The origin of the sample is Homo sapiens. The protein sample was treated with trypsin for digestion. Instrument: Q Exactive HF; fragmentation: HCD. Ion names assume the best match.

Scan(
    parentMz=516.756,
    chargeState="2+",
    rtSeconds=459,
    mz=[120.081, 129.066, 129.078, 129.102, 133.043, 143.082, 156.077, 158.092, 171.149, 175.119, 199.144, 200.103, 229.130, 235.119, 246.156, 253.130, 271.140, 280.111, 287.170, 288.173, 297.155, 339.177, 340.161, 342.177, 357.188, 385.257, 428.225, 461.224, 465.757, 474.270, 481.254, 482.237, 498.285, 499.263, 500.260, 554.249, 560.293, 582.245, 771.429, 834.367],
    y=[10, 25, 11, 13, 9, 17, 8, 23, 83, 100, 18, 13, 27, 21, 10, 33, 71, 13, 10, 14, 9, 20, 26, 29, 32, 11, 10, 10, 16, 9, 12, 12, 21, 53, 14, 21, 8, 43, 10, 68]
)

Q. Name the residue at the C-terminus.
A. It is histidine (H).

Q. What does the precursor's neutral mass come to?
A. In daltons, 1031.497, from (m/z − 1.00728) × 2.

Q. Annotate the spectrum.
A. {"156.077": "y1", "253.130": "y2", "461.224": "y4", "560.293": "y5", "834.367": "y8", "199.144": "b2", "235.119": "y2-H2O", "171.149": "a2", "133.043": "immonium C(cam)"}

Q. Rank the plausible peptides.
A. VVGGC(+57.02)VAHPH - 0.99

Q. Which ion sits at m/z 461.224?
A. What appears at m/z 461.224 is y4, namely the last 4 residues (AHPH), charge 1+.